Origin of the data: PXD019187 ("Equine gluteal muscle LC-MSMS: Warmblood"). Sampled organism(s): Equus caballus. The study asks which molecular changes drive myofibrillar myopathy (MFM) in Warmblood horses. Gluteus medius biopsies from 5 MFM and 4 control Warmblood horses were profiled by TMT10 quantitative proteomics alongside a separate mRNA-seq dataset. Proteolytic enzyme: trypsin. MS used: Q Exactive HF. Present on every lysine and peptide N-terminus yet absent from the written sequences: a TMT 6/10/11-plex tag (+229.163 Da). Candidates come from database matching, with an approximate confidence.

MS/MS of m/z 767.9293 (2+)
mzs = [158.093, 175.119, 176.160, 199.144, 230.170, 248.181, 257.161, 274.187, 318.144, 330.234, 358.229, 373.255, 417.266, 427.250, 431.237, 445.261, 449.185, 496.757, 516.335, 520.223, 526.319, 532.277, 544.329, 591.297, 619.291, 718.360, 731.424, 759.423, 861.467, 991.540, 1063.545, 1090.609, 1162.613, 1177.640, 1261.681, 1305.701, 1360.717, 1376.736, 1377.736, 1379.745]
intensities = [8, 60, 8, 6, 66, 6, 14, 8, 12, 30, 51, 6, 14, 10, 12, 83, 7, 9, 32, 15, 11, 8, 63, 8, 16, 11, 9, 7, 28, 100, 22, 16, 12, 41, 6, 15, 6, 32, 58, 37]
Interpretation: QSVPYGMAVVVR
Match probability: 0.99
Chemical formula: C66[13C]4H116N17[15N]O18S
Precursor mass error: -6.5 ppm
Bond coverage: 9 of 11
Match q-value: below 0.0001
From protein: Junctophilin (JPH2, F6YGX0)
Protein positions: 145-156
Neutral mass: 1533.844 Da
Residues whose order the peaks leave open: P4-Y5, M7-A8
Peaks accounted for: 158.093 -> y1-NH3, 175.119 -> y1, 199.144 -> int(VV), 230.170 -> tag ion, 257.161 -> y2-NH3, 274.187 -> y2, 318.144 -> int(PYG), 330.234 -> a1, 358.229 -> b1, 373.255 -> y3, 417.266 -> a2, 427.250 -> b2-H2O, 445.261 -> b2, 449.185 -> int(PYGM), 516.335 -> a3, 520.223 -> int(PYGMA), 526.319 -> b3-H2O, 544.329 -> b3, 619.291 -> int(PYGMAV), 731.424 -> y7, 759.423 -> precursor-NH3++, 861.467 -> b6, 991.540 -> y9, 1063.545 -> b8, 1090.609 -> y10, 1162.613 -> b9, 1177.640 -> y11, 1261.681 -> b10